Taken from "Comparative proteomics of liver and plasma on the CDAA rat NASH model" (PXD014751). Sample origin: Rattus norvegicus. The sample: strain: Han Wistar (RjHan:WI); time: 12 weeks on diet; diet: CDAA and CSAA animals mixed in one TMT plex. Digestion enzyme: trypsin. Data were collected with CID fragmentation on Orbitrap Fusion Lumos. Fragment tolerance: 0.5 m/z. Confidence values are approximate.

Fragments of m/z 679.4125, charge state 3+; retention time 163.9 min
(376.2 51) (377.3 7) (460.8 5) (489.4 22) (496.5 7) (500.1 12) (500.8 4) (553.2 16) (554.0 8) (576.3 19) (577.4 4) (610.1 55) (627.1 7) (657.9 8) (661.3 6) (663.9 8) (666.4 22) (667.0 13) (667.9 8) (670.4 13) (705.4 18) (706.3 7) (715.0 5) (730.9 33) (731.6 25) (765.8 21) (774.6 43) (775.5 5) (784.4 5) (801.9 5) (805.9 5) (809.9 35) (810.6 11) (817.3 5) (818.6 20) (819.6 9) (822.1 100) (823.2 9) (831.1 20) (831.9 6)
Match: [+229.1629]-QHQVVVANILESIK[+229.1629]
ID confidence: firm, 99%
Chemical formula: C86[13C]8H160N22[15N]2O25 | Theoretical neutral mass: 2035.2196 Da | Error: -1.9 ppm | Share of listed intensity explained: 67% | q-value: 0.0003 | Source protein: Phosphopantothenate--cysteine ligase (Ppcs, D4A6X7) | Termini: one end was not made by the enzyme | Residues whose order the peaks leave open: Q1-V6
Assignments:
(376.2 51)[y_1] (377.3 7)[y_1 isotope] (460.8 5)[b_6(2+)] (489.4 22)[y_2] (496.5 7)[b_7(2+)] (500.1 12)[unassigned] (500.8 4)[unassigned] (553.2 16)[b_8(2+)] (554.0 8)[unassigned] (576.3 19)[y_3] (577.4 4)[y_3 isotope] (610.1 55)[b_9(2+)] (627.1 7)[unassigned] (657.9 8)[unassigned] (661.3 6)[unassigned] (663.9 8)[unassigned] (666.4 22)[b_10(2+)] (667.0 13)[unassigned] (667.9 8)[unassigned] (670.4 13)[unassigned] (705.4 18)[y_4] (706.3 7)[y_4 isotope] (715.0 5)[unassigned] (730.9 33)[b_11(2+)] (731.6 25)[unassigned] (765.8 21)[unassigned] (774.6 43)[b_12(2+)] (775.5 5)[unassigned] (784.4 5)[unassigned] (801.9 5)[unassigned] (805.9 5)[unassigned] (809.9 35)[unassigned] (810.6 11)[unassigned] (817.3 5)[unassigned] (818.6 20)[y_5] (819.6 9)[y_5 isotope] (822.1 100)[b_13-H2O(2+)] (823.2 9)[unassigned] (831.1 20)[b_13(2+) or y_13-H2O(2+)] (831.9 6)[unassigned]